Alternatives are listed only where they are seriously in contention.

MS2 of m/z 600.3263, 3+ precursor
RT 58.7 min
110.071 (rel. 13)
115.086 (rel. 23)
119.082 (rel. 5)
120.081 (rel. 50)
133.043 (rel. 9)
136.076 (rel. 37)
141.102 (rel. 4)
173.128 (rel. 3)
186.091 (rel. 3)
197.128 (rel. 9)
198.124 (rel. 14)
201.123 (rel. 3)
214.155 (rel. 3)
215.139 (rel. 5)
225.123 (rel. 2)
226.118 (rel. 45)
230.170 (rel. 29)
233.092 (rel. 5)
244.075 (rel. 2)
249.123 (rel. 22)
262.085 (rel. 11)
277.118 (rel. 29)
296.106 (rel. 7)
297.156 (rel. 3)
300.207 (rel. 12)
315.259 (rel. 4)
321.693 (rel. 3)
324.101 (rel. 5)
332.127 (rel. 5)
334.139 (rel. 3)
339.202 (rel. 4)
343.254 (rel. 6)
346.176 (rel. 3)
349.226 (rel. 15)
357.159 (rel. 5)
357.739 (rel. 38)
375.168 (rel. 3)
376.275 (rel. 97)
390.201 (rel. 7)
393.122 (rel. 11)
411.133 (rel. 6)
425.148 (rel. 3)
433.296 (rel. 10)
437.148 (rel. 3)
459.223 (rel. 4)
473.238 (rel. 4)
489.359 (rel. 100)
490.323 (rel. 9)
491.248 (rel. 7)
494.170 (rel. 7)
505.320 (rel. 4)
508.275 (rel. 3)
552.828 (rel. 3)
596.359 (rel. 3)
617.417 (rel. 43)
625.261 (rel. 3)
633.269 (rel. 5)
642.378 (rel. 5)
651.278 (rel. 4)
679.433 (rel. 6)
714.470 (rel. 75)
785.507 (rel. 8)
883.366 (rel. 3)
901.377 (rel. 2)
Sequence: FELTC[+57.0215]YSLAPQIK[+229.1629] (99%)
Mods: carbamidomethylation on C5 and a TMT 6/10/11-plex tag on K13; Calculated mass: 1797.9538 Da; Bonds covered: 10 of 12; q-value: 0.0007; Protein match: Argininosuccinate synthase (Ass1, P16460); Position in protein: 128-140; Organism: Mus musculus
Marked peaks:
120.081,immonium F
133.043,immonium C(cam)
136.076,immonium Y
173.128,int SL-28
197.128,int LT-18
198.124,int PQ-28
201.123,int SL
215.139,int LT
226.118,int PQ
230.170,intact tag
244.075,int TC[+57.0215]-18
249.123,a2
262.085,int TC[+57.0215]
277.118,b2
296.106,int C[+57.0215]Y-28
297.156,int APQ
324.101,int C[+57.0215]Y
339.202,int PQI
349.226,y4-17(2+)
357.159,int LTC[+57.0215]-18
357.739,y4(2+)
375.168,int LTC[+57.0215]
376.275,y1
390.201,b3
393.122,int C[+57.0215]YS-18
411.133,int C[+57.0215]YS
425.148,int TC[+57.0215]Y
473.238,b4-18
489.359,y2
491.248,b4
617.417,y3
633.269,b5-18
651.278,b5
714.470,y4
785.507,y5
883.366,b7-18
901.377,b7

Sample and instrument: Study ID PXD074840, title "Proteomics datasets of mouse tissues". The sample was prepared from Mus musculus. enzyme=trypsin. Fragment spectra were generated by HCD and measured on Orbitrap Exploris 240.